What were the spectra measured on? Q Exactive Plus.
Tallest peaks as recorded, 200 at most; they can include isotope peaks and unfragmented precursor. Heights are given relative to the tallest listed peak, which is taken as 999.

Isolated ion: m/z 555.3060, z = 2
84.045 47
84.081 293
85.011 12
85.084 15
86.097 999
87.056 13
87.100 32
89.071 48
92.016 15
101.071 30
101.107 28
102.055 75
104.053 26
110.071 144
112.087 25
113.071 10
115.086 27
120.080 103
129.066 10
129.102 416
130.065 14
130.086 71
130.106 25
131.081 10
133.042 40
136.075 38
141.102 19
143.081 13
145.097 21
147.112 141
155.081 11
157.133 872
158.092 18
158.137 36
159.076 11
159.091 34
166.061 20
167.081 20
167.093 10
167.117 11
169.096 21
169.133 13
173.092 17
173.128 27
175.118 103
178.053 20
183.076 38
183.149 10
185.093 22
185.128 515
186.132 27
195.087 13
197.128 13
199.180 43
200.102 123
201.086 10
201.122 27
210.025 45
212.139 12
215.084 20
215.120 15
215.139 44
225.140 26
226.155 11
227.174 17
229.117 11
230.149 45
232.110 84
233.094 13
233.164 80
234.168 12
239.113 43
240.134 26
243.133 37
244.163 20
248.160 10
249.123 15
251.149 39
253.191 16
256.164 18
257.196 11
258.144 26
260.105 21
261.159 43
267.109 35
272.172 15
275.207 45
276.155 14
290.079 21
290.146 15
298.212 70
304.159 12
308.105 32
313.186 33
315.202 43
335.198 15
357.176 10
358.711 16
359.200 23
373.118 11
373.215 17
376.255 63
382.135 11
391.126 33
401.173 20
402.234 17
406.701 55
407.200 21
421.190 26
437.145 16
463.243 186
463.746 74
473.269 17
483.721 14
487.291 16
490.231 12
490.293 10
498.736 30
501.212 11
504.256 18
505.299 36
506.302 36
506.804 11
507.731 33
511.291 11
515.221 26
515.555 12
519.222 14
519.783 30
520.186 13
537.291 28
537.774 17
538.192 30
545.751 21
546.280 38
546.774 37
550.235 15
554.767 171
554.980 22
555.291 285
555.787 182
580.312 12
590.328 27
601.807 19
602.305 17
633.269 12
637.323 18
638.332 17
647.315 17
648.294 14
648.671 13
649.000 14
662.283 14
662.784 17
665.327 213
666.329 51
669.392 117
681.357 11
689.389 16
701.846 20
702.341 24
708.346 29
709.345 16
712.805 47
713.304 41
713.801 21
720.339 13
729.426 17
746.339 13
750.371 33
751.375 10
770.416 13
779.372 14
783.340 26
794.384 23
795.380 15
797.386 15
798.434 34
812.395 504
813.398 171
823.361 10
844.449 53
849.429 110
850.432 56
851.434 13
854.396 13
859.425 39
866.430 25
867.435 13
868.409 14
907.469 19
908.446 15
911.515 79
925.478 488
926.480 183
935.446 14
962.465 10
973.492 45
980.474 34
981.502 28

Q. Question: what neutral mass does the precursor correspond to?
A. Evaluating 2 × (m/z − 1.00728) gives 1108.597 Da.

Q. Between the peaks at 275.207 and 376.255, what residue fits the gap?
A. Gap: 101.048 | Match: threonine (T) | Residue mass: 101.048

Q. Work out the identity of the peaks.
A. 147.11 (y_1 +K), 275.21 (y_2 +K), 376.26 (y_3 +T), 505.30 (y_4 +E), 665.33 (y_5 +C(+57.02)), 812.40 (y_6 +F), 406.70 (y_6(2+)), 925.48 (y_7 +I), 463.24 (y_7(2+)), 519.78 (y_8(2+) +I), 185.13 (b_2 +AI), 298.21 (b_3 +I), 129.10 (y_1-H2O), 130.09 (y_1-NH3), 257.20 (y_2-H2O), 487.29 (y_4-H2O), 647.32 (y_5-H2O), 648.29 (y_5-NH3), 794.38 (y_6-H2O), 907.47 (y_7-H2O), 908.45 (y_7-NH3), 167.12 (b_2-H2O), 157.13 (a_2), 199.18 (II-CO internal), 212.14 (TK-H2O internal), 227.17 (II internal), 230.15 (TK internal), 233.16 (IF-CO internal), 261.16 (IF internal), 290.08 (C(+57.02)E internal), 308.11 (FC(+57.02) internal), 373.12 (C(+57.02)ET-H2O internal), 391.13 (C(+57.02)ET internal), 421.19 (IFC(+57.02) internal), 437.15 (FC(+57.02)E internal), 519.22 (C(+57.02)ETK internal), 538.19 (FC(+57.02)ET internal), 550.24 (IFC(+57.02)E internal), 84.05 (imm E-H2O), 84.08 (imm K-NH3), 86.10 (imm L/I), 101.11 (imm K), 102.06 (imm E), 120.08 (imm F), 133.04 (imm C(cam)), 85.08 (imm K-NH3 M+1), 87.10 (imm L/I M+1), 130.11 (y_1-H2O M+1), 158.14 (a_2 M+1), 186.13 (b_2 M+1), 234.17 (IF-CO internal M+1), 407.20 (y_6(2+) M+1), 463.75 (y_7(2+) M+1), 666.33 (y_5 M+1), 795.38 (y_6-H2O M+1), 813.40 (y_6 M+1), 926.48 (y_7 M+1)

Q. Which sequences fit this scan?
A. AIIFC(+57.02)ETKK (prob. 99%)

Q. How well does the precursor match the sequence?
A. We calculate m/z 555.3048, so the error is +2.1 ppm.

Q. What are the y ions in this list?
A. y1, y2, y3, y4, y5, y6, y7 and y8.

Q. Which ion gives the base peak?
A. That's imm L/I at m/z 86.097, in other words the immonium ion of leucine or isoleucine.